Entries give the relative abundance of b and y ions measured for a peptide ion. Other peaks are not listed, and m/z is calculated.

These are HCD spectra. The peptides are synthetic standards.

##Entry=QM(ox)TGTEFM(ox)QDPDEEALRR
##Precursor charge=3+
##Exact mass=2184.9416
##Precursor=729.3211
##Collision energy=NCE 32
MZ	I	Annotation
493.2567	100	y_8^2
387.2169	19	y_6^2
761.8514	18	y_12^2
985.5061	16	y_8
905.4072	16	y_15^2
955.9311	14	y_16^2
175.1190	12	y_1
688.3171	9	y_11^2
826.3727	9	y_13^2
276.1013	8	b_2
550.7702	7	y_9^2
614.7994	7	y_10^2
876.8965	6	y_14^2
773.4265	6	y_6
322.6956	3	y_5^2
258.1743	3	y_4^2

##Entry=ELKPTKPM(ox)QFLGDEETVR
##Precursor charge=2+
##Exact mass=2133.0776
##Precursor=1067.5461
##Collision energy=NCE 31
MZ	I	Annotation
882.4352	100	y_15^2
1437.6678	75	y_12
633.3203	54	y_5
946.4827	26	y_16^2
697.4243	23	b_6
1763.8633	18	y_15
805.3687	16	y_7
751.3896	15	b_13^2
375.2350	15	y_3
175.1190	15	y_1
719.3376	14	y_12^2
783.3851	14	y_13^2
1065.5211	14	y_9
1003.0248	13	y_17^2
1193.5797	12	y_10
1501.7720	12	b_13
918.4527	11	y_8
504.2776	10	y_4
468.2816	8	b_4
371.2289	6	b_3
1666.8105	6	y_14
569.3293	5	b_5
1565.7628	5	y_13
1340.6151	4	y_11

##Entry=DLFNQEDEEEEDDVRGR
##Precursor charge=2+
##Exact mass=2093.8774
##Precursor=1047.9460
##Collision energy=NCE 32
MZ	I	Annotation
990.4325	100	y_16^2
487.3099	64	y_4
617.2708	48	y_10^2
602.3369	44	y_5
229.1183	20	b_2
1233.5342	18	y_10
933.8904	18	y_15^2
674.7842	17	y_11^2
232.1404	16	y_2
860.3563	13	y_14^2
376.1867	10	b_3
175.1190	9	y_1
490.2296	8	b_4
717.3638	8	y_6
747.3308	8	b_6
846.4064	8	y_7
618.2882	8	b_5
975.4490	7	y_8
1348.5612	7	y_11
1104.4916	6	y_9
739.3055	6	y_12^2
552.7495	5	y_9^2
803.3348	5	y_13^2
862.3577	4	b_7
1493.5551	4	b_12
1608.5820	3	b_13
1477.6038	3	y_12
1249.4855	3	b_10
388.2415	3	y_3
1120.4429	3	b_9
488.2281	2	y_8^2
991.4003	2	b_8

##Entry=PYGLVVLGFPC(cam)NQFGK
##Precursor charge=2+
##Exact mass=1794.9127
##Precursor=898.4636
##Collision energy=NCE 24
MZ	I	Annotation
1054.4774	100	y_9
850.3876	80	y_7
530.2973	61	b_5
629.3657	59	b_6
1167.5615	54	y_10
742.4498	49	b_7
1266.6300	45	y_11
431.2289	43	b_4
946.5397	26	b_9
997.4560	26	y_8
1365.6984	19	y_12
318.1448	17	b_3
799.4713	14	b_8
261.1234	9	b_2
351.2027	9	y_3
204.1343	9	y_2
1535.8040	5	y_14
479.2613	3	y_4
593.3042	3	y_5
1445.7246	2	b_13
753.3348	2	y_6
1478.7825	2	y_13
147.1128	2	y_1
768.4056	1	y_14^2
1592.7930	1	b_14
633.8186	1	y_11^2
1043.5924	1	b_10
1317.6660	1	b_12
739.8948	1	y_13^2